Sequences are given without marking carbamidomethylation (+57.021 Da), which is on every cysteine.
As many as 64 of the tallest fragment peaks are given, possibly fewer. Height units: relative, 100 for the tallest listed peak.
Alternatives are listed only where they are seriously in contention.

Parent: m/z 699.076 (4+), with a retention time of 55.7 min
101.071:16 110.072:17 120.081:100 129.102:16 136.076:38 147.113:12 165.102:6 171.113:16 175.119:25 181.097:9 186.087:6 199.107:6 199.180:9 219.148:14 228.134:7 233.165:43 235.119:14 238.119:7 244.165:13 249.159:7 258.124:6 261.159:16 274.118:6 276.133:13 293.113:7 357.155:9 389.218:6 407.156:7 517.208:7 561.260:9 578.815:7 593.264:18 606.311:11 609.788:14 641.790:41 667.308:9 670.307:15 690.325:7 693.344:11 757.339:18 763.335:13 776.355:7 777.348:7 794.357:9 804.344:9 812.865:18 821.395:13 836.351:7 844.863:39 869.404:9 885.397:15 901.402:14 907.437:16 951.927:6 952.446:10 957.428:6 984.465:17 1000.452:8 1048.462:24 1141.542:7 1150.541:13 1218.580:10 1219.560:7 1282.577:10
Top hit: IFQGSFGGPTLYENPHYQSPNM[Oxidation]HR
Probability: 0.99
Mods: oxidation on M22; Formula: C125H177N35O37S; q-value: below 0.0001; Observed mass: 2792.275 Da; Stretches of unproven order: I1-F2, G4-G8, E13-N14, P20-H23
Ion assignments: Imm-Q = 101.071, Imm-H = 110.072, Imm-F = 120.081, Imm-Y = 136.076, int(PT-CO) = 171.113, y1 = 175.119, int(PT-H2O) = 181.097, int(QG) = 186.087, int(PT) = 199.107, a2 = 233.165, int(PH) = 235.119, b2 = 261.159, int(FQ) = 276.133, int(YE) = 293.113, b3 = 389.218, int(YEN) = 407.156, y9-CH4SO 2+ = 561.260, y9 2+ = 593.264, y5-CH4SO = 606.311, y10-CH4SO 2+ = 609.788, y10 2+ = 641.790, y16 3+ = 667.308, y5 = 670.307, y6-CH4SO = 693.344, y6 = 757.339, y12 2+ = 763.335, b8-NH3 = 777.348, y13-CH4SO 2+ = 812.865, y7-CH4SO = 821.395, y13-NH3 2+ = 836.351, y13 2+ = 844.863, y14-CH4SO 2+ = 869.404, y7 = 885.397, y14 2+ = 901.402, y15 2+ = 951.927, y8-CH4SO = 984.465, y16 2+ = 1000.452, y8 = 1048.462, y10-CH4SO = 1218.580, y10 = 1282.577

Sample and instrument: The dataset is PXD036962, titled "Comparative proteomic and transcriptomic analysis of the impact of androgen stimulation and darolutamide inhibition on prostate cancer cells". The sample derives from Homo sapiens. Recorded for this sample: strain: VCaP; material: prostate cancer cell line. Proteins were subjected to digestion with trypsin. Spectra were acquired by HCD fragmentation; the instrument was Q Exactive Plus.